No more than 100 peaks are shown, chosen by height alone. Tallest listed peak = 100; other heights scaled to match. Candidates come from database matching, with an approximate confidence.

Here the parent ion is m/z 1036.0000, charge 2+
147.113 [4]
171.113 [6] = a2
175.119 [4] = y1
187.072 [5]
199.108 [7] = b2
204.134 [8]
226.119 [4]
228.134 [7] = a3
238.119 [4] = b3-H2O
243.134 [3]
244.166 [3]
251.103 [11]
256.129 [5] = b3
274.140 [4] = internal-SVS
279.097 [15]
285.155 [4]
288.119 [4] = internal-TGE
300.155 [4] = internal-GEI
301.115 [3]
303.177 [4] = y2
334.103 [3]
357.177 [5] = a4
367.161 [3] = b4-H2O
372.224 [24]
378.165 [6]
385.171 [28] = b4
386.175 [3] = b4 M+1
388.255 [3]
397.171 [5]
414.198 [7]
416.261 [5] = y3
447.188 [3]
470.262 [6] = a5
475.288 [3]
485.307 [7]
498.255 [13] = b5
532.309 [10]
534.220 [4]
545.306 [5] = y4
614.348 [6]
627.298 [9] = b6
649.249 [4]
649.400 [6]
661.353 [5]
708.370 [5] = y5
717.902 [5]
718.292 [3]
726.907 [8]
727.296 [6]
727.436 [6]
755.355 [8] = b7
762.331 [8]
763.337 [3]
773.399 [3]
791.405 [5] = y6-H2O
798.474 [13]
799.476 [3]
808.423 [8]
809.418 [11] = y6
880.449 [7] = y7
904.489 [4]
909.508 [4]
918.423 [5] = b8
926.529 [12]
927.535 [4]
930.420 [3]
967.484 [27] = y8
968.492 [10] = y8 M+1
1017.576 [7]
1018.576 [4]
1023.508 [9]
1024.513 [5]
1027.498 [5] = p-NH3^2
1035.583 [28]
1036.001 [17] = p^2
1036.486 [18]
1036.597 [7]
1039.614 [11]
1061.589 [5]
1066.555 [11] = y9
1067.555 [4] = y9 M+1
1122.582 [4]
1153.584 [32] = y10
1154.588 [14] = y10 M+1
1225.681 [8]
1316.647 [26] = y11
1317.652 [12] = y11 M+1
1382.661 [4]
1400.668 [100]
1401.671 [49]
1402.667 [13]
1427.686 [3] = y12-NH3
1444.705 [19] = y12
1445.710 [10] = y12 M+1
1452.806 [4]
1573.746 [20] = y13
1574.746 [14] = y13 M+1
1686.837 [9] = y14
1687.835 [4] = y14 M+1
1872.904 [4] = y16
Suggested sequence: PTGEIEQYSVSATYELQR (confidence 99%)
PTMs: none | Formula: C90H139N23O33 | Theoretical neutral mass: 2069.9906 Da | Mass error: -2.5 ppm | Explained intensity: 44% | Source protein: Apolipoprotein B-100 (APOB, P04114) | Protein's organism: Homo sapiens | Residues whose order the peaks leave open: P1-T2

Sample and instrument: The biological material was derived from Homo sapiens. Conditions of this sample: extract: depleted plasma, basic reversed-phase peptide fraction; fraction: 7. Proteolysis: trypsin. Ion dissociation was performed by HCD.